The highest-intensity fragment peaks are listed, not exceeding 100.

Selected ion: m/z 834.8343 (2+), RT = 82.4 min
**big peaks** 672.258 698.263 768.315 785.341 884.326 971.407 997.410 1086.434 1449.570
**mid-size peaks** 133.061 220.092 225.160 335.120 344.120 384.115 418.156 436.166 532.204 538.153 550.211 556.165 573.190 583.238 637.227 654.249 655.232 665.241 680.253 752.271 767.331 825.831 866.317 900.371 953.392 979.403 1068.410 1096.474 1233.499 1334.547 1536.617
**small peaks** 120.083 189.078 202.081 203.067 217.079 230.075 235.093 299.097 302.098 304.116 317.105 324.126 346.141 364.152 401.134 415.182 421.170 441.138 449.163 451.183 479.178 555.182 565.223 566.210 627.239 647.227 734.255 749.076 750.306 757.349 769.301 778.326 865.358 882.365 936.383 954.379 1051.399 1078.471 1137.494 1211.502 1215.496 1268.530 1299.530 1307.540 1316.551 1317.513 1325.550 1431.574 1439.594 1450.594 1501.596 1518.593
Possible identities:
1. GGDNGGDVIDADFTDSN	99%
PTMs: none | Molecular formula: C66H97N19O32 | Explained intensity: 83% | Cleavages seen: 14 of 16 | Residues the ladder does not order: G1-D3
Peak annotations: y1 +N at 133.061, y2 +S at 220.092, y3 +D at 335.120, y4 +T at 436.166, y5 +F at 583.238, y6 +D at 698.263, y7 +A at 769.301, y8 +D at 884.326, y9 +I at 997.410, y10 +V at 1096.474, y11 +D at 1211.502, y12 +G at 1268.530, y13 +G at 1325.550, y14 +N at 1439.594, b3 +GGD at 230.075, b4 +N at 344.120, b7 +GGD at 573.190, b8 +V at 672.258, b9 +I at 785.341, b10 +D at 900.371, b11 +A at 971.407, b12 +D at 1086.434, b13 +F at 1233.499, b14 +T at 1334.547, b15 +D at 1449.570, b16 +S at 1536.617, y2-NH3 at 203.067, y3-H2O at 317.105, y4-H2O at 418.156, y5-H2O at 565.223, y5-NH3 at 566.210, y6-H2O at 680.253, y7-NH3 at 752.271, y8-H2O at 866.317, y9-H2O at 979.403, y10-H2O at 1078.471, y13-H2O at 1307.540, b5-NH3 at 384.115, b6-NH3 at 441.138, b7-H2O at 555.182, b7-NH3 at 556.165, b8-H2O at 654.249, b8-NH3 at 655.232, b9-H2O at 767.331, b9-NH3 at 768.315, b10-H2O at 882.365, b11-H2O at 953.392, b11-NH3 at 954.379, b13-H2O at 1215.496, b14-H2O at 1316.551, b14-NH3 at 1317.513, b15-H2O at 1431.574, b16-H2O at 1518.593, a3 at 202.081, a9 at 757.349, precursor-H2O++ at 825.831, internal-DAD at 302.098, internal-TDS at 304.116, internal-DFT-H2O at 346.141, internal-DFT at 364.152, internal-IDAD at 415.182, internal-FTDS at 451.183, internal-DFTD at 479.178, F immonium at 120.083

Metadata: Taxonomy: Arabidopsis thaliana. Digestion protease: trypsin. The measurements were made on TripleTOF 5600.